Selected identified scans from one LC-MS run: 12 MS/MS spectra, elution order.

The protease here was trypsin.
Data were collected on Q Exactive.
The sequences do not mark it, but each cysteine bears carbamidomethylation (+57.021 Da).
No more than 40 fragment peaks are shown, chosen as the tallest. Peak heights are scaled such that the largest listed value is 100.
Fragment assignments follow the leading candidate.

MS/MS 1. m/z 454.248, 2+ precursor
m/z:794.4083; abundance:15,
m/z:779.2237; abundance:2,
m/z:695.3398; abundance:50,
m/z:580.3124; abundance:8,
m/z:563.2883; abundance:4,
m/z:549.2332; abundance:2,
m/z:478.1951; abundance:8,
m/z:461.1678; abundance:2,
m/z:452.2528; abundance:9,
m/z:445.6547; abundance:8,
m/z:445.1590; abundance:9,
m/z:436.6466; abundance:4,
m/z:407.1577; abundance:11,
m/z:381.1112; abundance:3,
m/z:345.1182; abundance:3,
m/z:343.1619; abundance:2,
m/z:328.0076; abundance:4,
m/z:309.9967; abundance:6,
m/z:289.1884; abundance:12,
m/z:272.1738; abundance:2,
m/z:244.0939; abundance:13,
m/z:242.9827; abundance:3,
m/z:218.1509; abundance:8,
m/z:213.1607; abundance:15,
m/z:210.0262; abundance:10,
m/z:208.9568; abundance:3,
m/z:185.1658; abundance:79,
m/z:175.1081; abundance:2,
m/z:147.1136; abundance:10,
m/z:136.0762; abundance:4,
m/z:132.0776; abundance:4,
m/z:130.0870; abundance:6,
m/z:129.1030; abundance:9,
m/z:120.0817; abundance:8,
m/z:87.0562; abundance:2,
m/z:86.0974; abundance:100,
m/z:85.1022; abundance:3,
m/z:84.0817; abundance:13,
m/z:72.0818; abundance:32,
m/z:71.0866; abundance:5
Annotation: 147.11 y1 +K, 218.15 y2 +A, 289.19 y3 +A, 452.25 y4 +Y, 580.31 y5 +Q, 695.34 y6 +D, 794.41 y7 +V, 213.16 b2 +LV, 129.10 y1-H2O, 130.09 y1-NH3, 563.29 y5-NH3, 185.17 a2, 244.09 internal DQ, 343.16 internal VDQ, 407.16 internal DQY, 478.20 internal DQYA, 72.08 imm(V), 84.08 imm(K-NH3), 86.10 imm(L/I), 136.08 imm(Y)
Rank 1: LVDQYAAK
Confidence in the match: very strong
Chemical formula: C41H66N10O13; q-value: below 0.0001

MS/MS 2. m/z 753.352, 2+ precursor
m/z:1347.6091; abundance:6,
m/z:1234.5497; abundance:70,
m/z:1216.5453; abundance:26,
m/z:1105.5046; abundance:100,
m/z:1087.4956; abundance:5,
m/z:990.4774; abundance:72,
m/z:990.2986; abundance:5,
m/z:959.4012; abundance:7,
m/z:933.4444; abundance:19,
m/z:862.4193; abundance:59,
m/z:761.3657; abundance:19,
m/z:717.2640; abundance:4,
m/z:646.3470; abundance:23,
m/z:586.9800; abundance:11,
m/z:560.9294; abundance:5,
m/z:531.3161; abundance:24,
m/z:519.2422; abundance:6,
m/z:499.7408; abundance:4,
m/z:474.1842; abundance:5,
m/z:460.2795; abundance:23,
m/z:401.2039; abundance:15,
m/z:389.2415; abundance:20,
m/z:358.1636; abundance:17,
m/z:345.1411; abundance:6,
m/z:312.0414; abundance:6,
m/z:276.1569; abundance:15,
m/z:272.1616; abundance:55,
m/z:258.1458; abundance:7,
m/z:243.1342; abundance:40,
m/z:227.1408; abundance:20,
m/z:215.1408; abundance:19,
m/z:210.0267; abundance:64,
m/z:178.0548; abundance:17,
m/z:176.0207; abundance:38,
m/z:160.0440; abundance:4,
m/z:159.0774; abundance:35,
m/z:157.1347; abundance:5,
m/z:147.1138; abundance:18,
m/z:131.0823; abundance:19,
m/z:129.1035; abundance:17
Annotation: 147.11 y1 +K, 276.16 y2 +E, 389.24 y3 +L, 460.28 y4 +A, 531.32 y5 +A, 646.35 y6 +D, 761.37 y7 +D, 862.42 y8 +T, 990.48 y10 +GA, 1105.50 y11 +D, 1234.55 y12 +E, 159.08 b2 +SA, 272.16 b3 +I, 401.20 b4 +E, 129.10 y1-H2O, 258.15 y2-H2O, 1087.50 y11-H2O, 1216.55 y12-H2O, 131.08 a2, 215.14 internal IE-CO, 243.13 internal IE, 345.14 internal DGAT, 358.16 internal IED
Rank 1: SAIEDGATDDAALEK
Confidence in the match: very strong
Chemical formula: C61H100N16O28; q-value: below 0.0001

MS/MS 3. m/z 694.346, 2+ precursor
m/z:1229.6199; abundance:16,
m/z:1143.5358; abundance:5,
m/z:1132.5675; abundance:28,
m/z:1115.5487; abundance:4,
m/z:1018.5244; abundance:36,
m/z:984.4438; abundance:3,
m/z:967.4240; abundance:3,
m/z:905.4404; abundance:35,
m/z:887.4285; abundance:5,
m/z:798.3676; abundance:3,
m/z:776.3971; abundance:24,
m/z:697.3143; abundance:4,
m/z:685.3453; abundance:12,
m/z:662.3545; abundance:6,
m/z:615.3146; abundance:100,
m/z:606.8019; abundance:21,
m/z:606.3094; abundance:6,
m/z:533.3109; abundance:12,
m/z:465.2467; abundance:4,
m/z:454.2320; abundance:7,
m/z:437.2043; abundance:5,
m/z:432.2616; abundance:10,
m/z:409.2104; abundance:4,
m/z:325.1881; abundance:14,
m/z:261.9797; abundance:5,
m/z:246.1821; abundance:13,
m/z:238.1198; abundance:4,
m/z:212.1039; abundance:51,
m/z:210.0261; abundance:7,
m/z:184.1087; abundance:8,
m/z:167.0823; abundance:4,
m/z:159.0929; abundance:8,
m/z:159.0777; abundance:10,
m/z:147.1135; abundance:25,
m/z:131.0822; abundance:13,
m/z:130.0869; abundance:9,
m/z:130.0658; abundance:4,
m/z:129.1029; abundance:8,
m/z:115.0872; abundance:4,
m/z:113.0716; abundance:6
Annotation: 147.11 y1 +K, 246.18 y2 +V, 432.26 y3 +W, 533.31 y4 +T, 662.35 y5 +E, 776.40 y6 +N, 905.44 y7 +E, 1018.52 y8 +L, 1132.57 y9 +N, 1229.62 y10 +P, 615.31 y10²⁺, 159.08 b2 +GT, 129.10 y1-H2O, 130.09 y1-NH3, 887.43 y7-H2O, 1115.55 y9-NH3, 606.31 y10-H2O²⁺, 606.80 y10-NH3²⁺, 238.12 b3-H2O, 465.25 b5-H2O, 131.08 a2, 685.35 prec-H2O²⁺, 184.11 internal PN-CO, 212.10 internal PN, 325.19 internal PNL, 454.23 internal PNLE, 697.31 internal PNLENE, 159.09 imm(W)
Rank 1: GTPNLENETWVK
Confidence in the match: very strong
Chemical formula: C61H94N16O21; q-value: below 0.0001

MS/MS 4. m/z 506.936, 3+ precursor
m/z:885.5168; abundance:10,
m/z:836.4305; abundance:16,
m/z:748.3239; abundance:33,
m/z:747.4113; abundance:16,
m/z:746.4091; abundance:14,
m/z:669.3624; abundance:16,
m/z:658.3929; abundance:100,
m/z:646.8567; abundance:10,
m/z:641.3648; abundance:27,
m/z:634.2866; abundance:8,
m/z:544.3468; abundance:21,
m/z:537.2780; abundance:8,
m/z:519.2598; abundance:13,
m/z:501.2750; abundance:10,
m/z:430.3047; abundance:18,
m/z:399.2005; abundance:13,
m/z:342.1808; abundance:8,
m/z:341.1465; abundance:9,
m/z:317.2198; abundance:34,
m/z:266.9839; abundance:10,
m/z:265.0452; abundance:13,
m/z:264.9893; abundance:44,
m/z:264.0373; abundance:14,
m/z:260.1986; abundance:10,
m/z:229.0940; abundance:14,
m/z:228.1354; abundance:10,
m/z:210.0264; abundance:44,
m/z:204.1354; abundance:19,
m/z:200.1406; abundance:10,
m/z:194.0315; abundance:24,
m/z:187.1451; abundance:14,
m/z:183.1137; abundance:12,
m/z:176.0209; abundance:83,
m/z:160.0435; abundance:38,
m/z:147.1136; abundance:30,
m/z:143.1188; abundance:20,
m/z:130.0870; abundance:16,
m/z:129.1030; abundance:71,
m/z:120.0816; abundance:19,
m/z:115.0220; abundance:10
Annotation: 147.11 y1 +K, 260.20 y2 +L, 317.22 y3 +G, 430.30 y4 +L, 544.35 y5 +N, 658.39 y6 +N, 885.52 y9 +GGI, 634.29 b5, 748.32 b7 +GG, 129.10 y1-H2O, 130.09 y1-NH3, 641.36 y6-NH3, 341.15 b3-NH3, 228.14 internal GGI, 342.18 internal INN, 399.20 internal GINN, 120.08 imm(F)
Rank 1: NDKFEGGINNLGLK
Confidence in the match: very strong
Chemical formula: C66H107N19O22; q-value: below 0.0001

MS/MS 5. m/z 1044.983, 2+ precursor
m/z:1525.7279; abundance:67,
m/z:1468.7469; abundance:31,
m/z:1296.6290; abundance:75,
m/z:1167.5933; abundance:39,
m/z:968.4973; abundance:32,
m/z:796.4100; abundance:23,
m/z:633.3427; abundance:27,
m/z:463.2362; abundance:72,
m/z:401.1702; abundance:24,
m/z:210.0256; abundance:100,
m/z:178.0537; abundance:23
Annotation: 463.24 y4, 633.34 y6 +GI, 796.41 y7 +Y, 968.50 y9 +TA, 1167.59 y11 +AQ, 1296.63 y12 +E, 1525.73 y15 +GTA, 401.17 b4
Rank 1: ADVDYGTAEAQTAYGICGVK
Confidence in the match: strong
Chemical formula: C89H137N23O33S; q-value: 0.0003

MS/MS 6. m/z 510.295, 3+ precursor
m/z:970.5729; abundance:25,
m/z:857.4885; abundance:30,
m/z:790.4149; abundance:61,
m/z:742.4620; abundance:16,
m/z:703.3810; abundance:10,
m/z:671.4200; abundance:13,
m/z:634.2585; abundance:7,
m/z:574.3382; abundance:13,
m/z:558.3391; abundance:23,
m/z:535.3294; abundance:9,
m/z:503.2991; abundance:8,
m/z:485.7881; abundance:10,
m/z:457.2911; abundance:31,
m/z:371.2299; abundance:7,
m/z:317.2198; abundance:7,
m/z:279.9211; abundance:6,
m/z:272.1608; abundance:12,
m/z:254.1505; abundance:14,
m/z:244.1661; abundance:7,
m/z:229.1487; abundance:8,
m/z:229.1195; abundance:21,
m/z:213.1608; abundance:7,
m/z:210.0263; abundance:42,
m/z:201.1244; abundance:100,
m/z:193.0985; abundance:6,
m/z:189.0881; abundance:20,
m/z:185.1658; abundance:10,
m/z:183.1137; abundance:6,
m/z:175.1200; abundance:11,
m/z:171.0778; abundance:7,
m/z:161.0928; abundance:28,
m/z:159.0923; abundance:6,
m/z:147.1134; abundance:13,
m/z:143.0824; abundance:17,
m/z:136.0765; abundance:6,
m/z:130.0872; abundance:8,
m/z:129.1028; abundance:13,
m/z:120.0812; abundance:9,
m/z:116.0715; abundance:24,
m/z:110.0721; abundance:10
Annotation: 175.12 y1 +R, 457.29 y4 +PGK, 229.15 y4²⁺, 558.34 y5 +T, 671.42 y6 +L, 742.46 y7 +A, 857.49 y8 +D, 970.57 y9 +L, 485.79 y9²⁺, 535.33 y10²⁺ +V, 189.09 b2 +ST, 171.08 b2-H2O, 161.09 a2, 254.15 internal GTL-H2O, 272.16 internal GTL, 371.23 internal GTLV
Rank 1: STGTLVLDALTPGKR
Confidence in the match: very strong
Chemical formula: C66H117N19O22; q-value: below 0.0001
Looks chimeric with: DLSEAWGIK, charge 2, m/z 509.76; its peaks: 147.11 y1, 229.12 b2, 317.22 y3, 503.30 y4, 574.34 y5, 703.38 y6, 790.41 y7

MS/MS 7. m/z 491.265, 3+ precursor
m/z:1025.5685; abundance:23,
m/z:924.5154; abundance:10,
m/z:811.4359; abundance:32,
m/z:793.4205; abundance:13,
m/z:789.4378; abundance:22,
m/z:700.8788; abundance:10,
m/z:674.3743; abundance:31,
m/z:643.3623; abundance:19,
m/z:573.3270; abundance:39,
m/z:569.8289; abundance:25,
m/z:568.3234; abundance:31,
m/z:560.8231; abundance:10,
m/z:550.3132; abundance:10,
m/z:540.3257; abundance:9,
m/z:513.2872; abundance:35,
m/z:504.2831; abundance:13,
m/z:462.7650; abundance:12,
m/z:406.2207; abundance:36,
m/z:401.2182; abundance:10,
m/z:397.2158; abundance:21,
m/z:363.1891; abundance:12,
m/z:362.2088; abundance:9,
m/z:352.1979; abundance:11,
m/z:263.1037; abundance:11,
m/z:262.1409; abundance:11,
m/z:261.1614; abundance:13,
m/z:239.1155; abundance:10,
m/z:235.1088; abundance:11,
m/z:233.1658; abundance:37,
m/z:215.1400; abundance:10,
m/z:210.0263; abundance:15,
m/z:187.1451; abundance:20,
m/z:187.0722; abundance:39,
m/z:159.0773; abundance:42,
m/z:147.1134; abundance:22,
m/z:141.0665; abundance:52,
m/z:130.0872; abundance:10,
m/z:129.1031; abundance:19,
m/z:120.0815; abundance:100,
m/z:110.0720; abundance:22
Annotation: 147.11 y1 +K, 262.14 y2 +D, 363.19 y3 +T, 573.33 y5 +PL, 674.37 y6 +T, 811.44 y7 +H, 406.22 y7²⁺, 924.52 y8 +L, 462.77 y8²⁺, 1025.57 y9 +T, 513.29 y9²⁺, 569.83 y10²⁺ +I, 643.36 y11²⁺ +F, 700.88 y12²⁺ +D, 187.07 b2 +AD, 129.10 y1-H2O, 130.09 y1-NH3, 793.42 y7-H2O, 397.22 y7-H2O²⁺, 504.28 y9-H2O²⁺, 560.82 y10-H2O²⁺, 159.08 a2, 187.15 internal IT-CO, 215.14 internal IT, 233.17 internal FI-CO, 235.11 internal DF-CO, 239.12 internal HT, 261.16 internal FI, 263.10 internal DF, 352.20 internal TLH, 362.21 internal FIT, 110.07 imm(H), 120.08 imm(F)
Rank 1: ADFITLHTPLTDK
Confidence in the match: very strong
Chemical formula: C67H106N16O21; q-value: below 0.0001

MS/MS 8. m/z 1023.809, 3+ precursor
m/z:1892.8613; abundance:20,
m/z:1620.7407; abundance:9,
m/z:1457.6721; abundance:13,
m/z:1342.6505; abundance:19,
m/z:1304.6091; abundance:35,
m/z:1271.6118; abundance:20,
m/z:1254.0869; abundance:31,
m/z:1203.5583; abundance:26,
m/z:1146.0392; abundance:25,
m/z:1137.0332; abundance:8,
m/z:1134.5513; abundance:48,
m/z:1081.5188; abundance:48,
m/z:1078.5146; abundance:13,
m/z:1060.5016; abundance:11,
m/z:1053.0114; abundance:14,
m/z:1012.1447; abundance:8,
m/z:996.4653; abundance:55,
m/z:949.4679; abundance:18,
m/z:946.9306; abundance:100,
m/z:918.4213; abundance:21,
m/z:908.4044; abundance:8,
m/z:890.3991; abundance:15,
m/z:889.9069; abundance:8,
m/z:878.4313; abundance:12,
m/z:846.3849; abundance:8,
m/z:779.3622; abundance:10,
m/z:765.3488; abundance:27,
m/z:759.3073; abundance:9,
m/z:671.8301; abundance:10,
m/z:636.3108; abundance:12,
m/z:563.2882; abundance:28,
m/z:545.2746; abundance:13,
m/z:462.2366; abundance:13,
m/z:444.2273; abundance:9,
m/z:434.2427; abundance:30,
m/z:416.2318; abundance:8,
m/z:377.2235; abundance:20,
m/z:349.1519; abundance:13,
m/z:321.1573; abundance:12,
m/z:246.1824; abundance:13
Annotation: 246.18 y2 +VK, 377.22 y3 +M, 765.35 y7, 878.43 y8 +I, 949.47 y9 +A, 1134.55 y11 +GQ, 1271.61 y12 +H, 636.31 y12²⁺, 1342.65 y13 +A, 671.83 y13²⁺, 1457.67 y14 +D, 1620.74 y15 +Y, 846.38 y16²⁺ +A, 889.91 y17²⁺ +S, 918.42 y18²⁺ +G, 1892.86 y19 +G, 946.93 y19²⁺, 996.47 y20²⁺ +V, 1053.01 y21²⁺ +L, 1081.52 y22²⁺ +G, 1146.04 y23²⁺ +E, 1203.56 y24²⁺ +D, 1304.61 y26²⁺ +TT, 462.24 b5, 563.29 b6 +T, 779.36 b8 +TD, 908.40 b9 +E, 1078.51 b11 +GL, 1254.09 b26²⁺, 1137.03 y23-H2O²⁺, 444.23 b5-H2O, 545.27 b6-H2O, 890.40 b9-H2O, 1060.50 b11-H2O, 434.24 a5, 349.15 internal GSGF
Rank 1: LGSGFTTDEGLVGGSAYDAHGQAISDADMVK
Confidence in the match: very strong
Chemical formula: C130H201N35O49S; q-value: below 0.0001

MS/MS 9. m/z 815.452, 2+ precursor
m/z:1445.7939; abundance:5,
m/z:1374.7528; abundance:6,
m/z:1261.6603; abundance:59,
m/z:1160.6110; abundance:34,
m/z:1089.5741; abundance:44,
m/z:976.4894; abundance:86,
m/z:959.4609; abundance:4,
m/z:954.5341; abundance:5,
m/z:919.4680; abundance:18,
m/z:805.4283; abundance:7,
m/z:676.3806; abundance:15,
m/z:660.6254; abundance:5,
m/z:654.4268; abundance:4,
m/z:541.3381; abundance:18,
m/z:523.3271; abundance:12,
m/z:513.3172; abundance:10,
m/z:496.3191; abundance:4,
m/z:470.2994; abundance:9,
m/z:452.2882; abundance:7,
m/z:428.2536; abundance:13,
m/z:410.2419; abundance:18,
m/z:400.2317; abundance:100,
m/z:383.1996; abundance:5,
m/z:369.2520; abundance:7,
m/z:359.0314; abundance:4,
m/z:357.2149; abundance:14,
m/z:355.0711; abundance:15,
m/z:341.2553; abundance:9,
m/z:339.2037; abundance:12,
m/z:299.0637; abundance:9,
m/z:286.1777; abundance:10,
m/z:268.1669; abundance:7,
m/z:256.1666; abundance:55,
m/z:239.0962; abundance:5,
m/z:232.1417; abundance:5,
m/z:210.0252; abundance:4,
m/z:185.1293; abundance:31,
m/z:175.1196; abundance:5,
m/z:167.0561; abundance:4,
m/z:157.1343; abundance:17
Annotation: 175.12 y1 +R, 232.14 y2 +G, 400.23 y4 +PA, 513.32 y5 +I, 676.38 y6 +Y, 805.43 y7 +E, 919.47 y8 +N, 976.49 y9 +G, 1089.57 y10 +L, 1160.61 y11 +A, 1261.66 y12 +T, 1374.75 y13 +I, 1445.79 y14 +A, 185.13 b2 +AL, 256.17 b3 +A, 369.25 b4 +I, 470.30 b5 +T, 541.34 b6 +A, 654.43 b7 +L, 954.53 b10 +GNE, 959.46 y9-NH3, 452.29 b5-H2O, 523.33 b6-H2O, 157.13 a2, 341.26 a4, 268.17 internal AIT-H2O, 286.18 internal AIT, 339.20 internal IPAG, 357.21 internal AITA
Rank 1: ALAITALGNEYIPAGR
Confidence in the match: very strong
Chemical formula: C73H120N20O22; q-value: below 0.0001

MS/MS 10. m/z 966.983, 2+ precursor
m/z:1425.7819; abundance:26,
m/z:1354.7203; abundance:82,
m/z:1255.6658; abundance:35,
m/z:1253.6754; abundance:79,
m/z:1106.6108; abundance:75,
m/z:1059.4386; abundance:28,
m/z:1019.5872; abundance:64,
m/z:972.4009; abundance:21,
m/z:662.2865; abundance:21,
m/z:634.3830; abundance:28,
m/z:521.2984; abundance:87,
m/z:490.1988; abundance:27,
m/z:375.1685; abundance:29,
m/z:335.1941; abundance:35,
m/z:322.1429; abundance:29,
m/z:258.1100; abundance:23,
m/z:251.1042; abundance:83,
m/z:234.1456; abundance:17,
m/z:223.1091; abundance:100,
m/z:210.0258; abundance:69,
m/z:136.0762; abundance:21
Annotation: 234.15 y2 +SK, 335.19 y3 +T, 521.30 y5 +SV, 634.38 y6 +L, 1019.59 y10, 1106.61 y11 +S, 1253.68 y12 +F, 1354.72 y13 +T, 1425.78 y14 +A, 251.10 b2 +SY, 322.14 b3 +A, 490.20 b5-H2O, 662.29 b7-H2O, 223.11 a2, 258.11 internal ADA, 136.08 imm(Y)
Rank 1: SYADAATFSGTNILSVTSK
Confidence in the match: very strong
Chemical formula: C84H133N21O31; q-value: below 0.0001

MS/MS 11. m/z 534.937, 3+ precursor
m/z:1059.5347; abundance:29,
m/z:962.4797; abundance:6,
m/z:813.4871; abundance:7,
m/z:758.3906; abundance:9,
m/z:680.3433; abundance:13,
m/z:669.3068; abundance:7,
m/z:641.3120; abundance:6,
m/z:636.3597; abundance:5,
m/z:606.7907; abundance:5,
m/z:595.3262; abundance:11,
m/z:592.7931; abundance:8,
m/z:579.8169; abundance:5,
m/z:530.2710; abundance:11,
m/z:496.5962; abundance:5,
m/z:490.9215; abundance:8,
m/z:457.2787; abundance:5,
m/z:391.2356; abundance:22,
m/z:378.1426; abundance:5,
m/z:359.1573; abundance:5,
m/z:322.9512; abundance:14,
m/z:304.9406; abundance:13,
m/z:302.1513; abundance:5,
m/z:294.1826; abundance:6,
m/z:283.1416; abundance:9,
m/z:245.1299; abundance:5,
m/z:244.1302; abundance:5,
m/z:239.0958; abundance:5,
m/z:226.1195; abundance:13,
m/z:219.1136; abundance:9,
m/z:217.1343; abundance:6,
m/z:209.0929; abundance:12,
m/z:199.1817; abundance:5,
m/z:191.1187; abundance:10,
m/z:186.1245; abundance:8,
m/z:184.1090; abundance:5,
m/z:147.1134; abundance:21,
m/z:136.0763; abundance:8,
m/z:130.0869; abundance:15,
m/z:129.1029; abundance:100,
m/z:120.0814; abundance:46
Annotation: 147.11 y1 +K, 294.18 y2 +F, 391.24 y3 +P, 595.33 y5 +GF, 758.39 y6 +Y, 962.48 y8 +GF, 1059.53 y9 +P, 530.27 y9²⁺, 680.34 y12²⁺ +DGK, 496.60 y13³⁺ +K, 244.13 b2 +DK, 359.16 b3 +D, 606.79 b11²⁺, 129.10 y1-H2O, 130.09 y1-NH3, 226.12 b2-H2O, 186.12 internal GK, 217.13 internal FP-CO, 245.13 internal FP, 302.15 internal PGF, 669.31 internal PGFYGF, 120.08 imm(F), 136.08 imm(Y)
Rank 1: DKDGKPGFYGFPFK
Confidence in the match: very strong
Chemical formula: C78H107N17O20; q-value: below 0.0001

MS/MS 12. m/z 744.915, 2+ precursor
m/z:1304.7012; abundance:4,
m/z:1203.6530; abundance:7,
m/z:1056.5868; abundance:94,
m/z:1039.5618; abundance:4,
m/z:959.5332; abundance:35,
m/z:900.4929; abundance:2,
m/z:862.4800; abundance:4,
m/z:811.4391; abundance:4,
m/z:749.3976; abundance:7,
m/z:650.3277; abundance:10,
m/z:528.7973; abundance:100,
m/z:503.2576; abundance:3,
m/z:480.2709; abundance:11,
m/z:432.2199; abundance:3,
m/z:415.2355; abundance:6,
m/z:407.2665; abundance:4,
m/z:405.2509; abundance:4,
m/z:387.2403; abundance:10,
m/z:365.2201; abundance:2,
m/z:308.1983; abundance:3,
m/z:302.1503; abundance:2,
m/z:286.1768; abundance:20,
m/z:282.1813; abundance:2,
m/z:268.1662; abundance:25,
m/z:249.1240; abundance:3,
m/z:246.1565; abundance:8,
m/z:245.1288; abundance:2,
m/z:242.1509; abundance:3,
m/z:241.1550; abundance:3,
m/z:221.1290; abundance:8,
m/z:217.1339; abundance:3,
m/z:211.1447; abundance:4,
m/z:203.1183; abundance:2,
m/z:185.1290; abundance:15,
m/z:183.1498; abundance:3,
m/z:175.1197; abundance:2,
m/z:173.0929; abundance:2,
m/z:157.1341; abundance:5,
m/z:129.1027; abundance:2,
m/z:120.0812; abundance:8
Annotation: 175.12 y1 +R, 246.16 y2 +A, 432.22 y4 +GE, 503.26 y5 +A, 650.33 y6 +F, 749.40 y7 +V, 862.48 y8 +L, 959.53 y9 +P, 480.27 y9²⁺, 1056.59 y10 +P, 528.80 y10²⁺, 1203.65 y11 +F, 1304.70 y12 +T, 185.13 b2 +LA, 286.18 b3 +T, 1039.56 y10-NH3, 268.17 b3-H2O, 415.24 b4-H2O, 157.13 a2, 173.09 internal AT, 183.15 internal PL-CO, 211.14 internal PL, 217.13 internal FP-CO, 221.13 internal TF-CO, 245.13 internal FP, 249.12 internal TF, 308.20 internal PPL, 407.27 internal PPLV, 120.08 imm(F)
Rank 1: LATFPPLVFAGEAR
Confidence in the match: very strong
Chemical formula: C71H109N17O18; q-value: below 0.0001